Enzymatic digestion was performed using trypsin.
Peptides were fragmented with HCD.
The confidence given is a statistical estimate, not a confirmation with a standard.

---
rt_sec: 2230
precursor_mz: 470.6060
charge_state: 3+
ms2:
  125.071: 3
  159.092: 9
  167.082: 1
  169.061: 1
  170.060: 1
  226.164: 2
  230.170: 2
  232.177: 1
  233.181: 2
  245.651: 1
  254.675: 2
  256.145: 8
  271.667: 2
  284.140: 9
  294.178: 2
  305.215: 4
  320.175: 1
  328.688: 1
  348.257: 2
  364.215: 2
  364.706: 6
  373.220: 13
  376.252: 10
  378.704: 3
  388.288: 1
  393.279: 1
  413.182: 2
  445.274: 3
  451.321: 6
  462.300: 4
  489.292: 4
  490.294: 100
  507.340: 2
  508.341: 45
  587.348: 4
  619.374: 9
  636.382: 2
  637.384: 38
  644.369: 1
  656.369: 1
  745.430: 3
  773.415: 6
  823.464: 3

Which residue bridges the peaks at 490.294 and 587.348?
Spacing 97.054 -> proline (P), residue mass 97.053.

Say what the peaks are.
y1 (451.321) | y1^2 (226.164) | y2 (508.341) | y2^2 (254.675) | y3 (637.384) | y4 (823.464) | b1 (376.252) | b2 (490.294) | b3 (587.348) | y3-18 (619.374) | a1 (348.257) | a2 (462.300) | int PW-28 (256.145) | int PW (284.140) | int PWE (413.182) | W immonium (159.092) | intact tag (305.215)

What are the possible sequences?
{"[+304.2071]-ANPWEGK[+304.2071]": "99%"}